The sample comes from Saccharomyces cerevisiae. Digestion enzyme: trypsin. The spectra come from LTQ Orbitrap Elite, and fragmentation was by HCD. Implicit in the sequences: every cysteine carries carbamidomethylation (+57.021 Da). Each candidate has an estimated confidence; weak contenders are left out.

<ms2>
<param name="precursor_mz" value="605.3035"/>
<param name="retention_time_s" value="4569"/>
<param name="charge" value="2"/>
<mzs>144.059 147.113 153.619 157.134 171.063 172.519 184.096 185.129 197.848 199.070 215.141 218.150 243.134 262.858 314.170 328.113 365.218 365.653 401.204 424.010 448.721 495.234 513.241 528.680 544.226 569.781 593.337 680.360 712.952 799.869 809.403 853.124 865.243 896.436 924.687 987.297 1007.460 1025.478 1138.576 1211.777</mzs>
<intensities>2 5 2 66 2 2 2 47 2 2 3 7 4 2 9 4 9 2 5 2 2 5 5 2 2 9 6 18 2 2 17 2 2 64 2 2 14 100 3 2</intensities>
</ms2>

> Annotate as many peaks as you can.
y1 147.113, y2 218.150, y3 365.218, y5 680.360, y6 809.403, y7 896.436, y7 2+ 448.721, y8 1025.478, y8 2+ 513.241, y9 2+ 569.781, b2 185.129, b3 314.170, b4 401.204, y8-H2O 1007.460, a2 157.134, internal LE-CO 215.141, internal LE 243.134

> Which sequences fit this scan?
ALESESK[Succinyl]FAK (90%)

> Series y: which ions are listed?
y1, y2, y3, y5, y6, y7, y8 and y9.

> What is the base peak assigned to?
The signal at m/z 1025.478 corresponds to y8, namely the last 8 residues (ESESKFAK), charge 1+.

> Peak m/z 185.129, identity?
The peak at m/z 185.129 is the ion b2, which here means the first 2 residues (AL), charge 1+.

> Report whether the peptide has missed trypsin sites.
None were missed.